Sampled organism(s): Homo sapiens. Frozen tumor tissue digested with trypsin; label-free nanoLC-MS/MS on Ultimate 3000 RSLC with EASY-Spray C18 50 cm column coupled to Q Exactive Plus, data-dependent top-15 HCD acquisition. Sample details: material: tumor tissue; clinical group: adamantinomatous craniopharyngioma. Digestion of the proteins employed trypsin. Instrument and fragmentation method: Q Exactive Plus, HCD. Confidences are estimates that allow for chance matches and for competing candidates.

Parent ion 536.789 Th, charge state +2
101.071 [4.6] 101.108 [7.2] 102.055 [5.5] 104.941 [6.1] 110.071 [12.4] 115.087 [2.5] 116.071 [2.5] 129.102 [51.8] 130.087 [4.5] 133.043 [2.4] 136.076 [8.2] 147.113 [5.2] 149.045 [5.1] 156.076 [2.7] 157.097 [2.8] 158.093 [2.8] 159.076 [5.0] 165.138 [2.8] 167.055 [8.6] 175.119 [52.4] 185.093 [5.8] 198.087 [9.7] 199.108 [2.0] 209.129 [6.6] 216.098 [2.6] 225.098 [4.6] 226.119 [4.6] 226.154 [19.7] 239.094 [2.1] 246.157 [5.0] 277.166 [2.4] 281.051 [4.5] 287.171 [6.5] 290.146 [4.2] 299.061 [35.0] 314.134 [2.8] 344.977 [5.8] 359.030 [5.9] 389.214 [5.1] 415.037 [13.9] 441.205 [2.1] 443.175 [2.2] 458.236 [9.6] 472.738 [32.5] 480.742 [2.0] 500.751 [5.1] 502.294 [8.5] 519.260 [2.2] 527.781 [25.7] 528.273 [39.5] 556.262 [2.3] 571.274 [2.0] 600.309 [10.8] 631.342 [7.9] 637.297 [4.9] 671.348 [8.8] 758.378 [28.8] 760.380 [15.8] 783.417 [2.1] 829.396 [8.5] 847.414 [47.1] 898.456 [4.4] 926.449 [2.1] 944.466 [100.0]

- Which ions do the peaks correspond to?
  175.119 y1 +R, 290.146 y2 +D, 389.214 y3 +V, 502.294 y4 +L, 631.342 y5 +E, 760.380 y6 +E, 847.414 y7 +S, 944.466 y8 +P, 472.738 y8 2+, 226.154 b2 +KP, 571.274 b5 +SEE, 783.417 b7 +LV, 898.456 b8 +D, 158.093 y1-NH3, 829.396 y7-H2O, 926.449 y8-H2O, 209.129 b2-NH3, 101.108 a1, 527.781 precursor-H2O 2+, 528.273 precursor-NH3 2+, 157.097 int. PS-CO, 185.093 int. PS, 314.134 int. PSE, 443.175 int. PSEE, 556.262 int. PSEEL, 102.055 E immonium

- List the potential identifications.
  KPSEELVDR
Reliability: very likely, 90%

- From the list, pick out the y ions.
  y1, y2, y3, y4, y5, y6, y7 and y8.

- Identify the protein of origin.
  Sulfotransferase 1E1 (SULT1E1, P49888), residues 213 to 221.

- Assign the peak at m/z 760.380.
  For m/z 760.380, the assignment is y6: the last 6 residues (EELVDR), charge 1+.

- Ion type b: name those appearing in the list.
  b2, b5, b7 and b8.